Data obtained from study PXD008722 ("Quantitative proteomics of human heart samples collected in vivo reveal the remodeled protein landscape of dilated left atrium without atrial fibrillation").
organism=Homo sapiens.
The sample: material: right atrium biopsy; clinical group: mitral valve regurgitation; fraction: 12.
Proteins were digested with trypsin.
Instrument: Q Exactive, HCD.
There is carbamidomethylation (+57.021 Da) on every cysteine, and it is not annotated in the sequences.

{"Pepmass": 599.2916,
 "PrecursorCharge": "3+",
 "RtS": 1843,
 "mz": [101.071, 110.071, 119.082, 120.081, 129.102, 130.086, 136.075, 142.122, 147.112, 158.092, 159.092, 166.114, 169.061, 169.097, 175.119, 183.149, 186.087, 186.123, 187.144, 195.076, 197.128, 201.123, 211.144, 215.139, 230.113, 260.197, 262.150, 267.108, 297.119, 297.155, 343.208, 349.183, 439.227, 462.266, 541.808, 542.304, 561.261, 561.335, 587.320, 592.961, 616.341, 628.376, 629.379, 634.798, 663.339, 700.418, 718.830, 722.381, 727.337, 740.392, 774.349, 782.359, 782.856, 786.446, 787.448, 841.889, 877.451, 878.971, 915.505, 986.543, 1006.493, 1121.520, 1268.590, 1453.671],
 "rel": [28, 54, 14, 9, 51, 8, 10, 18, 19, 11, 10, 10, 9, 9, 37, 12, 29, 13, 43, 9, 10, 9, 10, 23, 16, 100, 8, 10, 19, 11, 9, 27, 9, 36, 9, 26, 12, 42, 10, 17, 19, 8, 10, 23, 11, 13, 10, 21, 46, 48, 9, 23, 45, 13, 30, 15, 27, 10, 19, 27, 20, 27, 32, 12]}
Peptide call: unknown